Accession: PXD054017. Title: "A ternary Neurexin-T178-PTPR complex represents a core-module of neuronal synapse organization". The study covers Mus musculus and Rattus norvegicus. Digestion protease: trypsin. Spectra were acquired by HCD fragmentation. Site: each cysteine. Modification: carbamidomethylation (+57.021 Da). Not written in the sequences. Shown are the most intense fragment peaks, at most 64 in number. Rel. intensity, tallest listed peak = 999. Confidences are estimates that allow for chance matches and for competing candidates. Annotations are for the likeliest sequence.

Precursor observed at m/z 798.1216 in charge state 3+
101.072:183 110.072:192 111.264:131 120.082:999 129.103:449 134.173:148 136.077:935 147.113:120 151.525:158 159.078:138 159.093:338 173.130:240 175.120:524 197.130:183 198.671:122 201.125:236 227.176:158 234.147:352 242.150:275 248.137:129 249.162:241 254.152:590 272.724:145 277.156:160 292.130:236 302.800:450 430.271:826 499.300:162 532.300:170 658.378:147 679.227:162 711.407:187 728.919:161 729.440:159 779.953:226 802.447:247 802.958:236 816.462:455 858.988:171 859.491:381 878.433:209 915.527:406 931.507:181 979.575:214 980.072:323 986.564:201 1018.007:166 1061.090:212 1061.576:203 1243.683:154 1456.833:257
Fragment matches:
y_1 +K: 147.113
y_2 +S: 234.147
y_4 +PV: 430.271
y_6 +WL: 729.440
y_8 +TR: 986.564
y_12: 1456.833
y_12^2: 728.919
y_13^2 +F: 802.447
y_14^2 +L: 858.988
y_15^2 +I: 915.527
y_17^2 +GA: 979.575
y_18^2 +Y: 1061.090
b_2 +AS: 159.078
y_1-H2O: 129.103
y_6-H2O: 711.407
b_3-H2O: 254.152
int SL-CO: 173.130
int PV: 197.130
int SL: 201.125
int IL: 227.176
int LQ: 242.150
int LY-CO: 249.162
int LY: 277.156
int YGA: 292.130
imm Q: 101.072
imm F: 120.082
imm Y: 136.077
imm W: 159.093
y_17^2 M+1: 980.072
Suggested sequence: ASLYGAILFTLQQTRWLPVSK (0.99)
Modifications: none
Share of listed intensity explained: 65%
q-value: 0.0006
Order not shown by the fragments: A1-S2, G5-A6, T10-Q13, T14-R15, W16-L17, P18-V19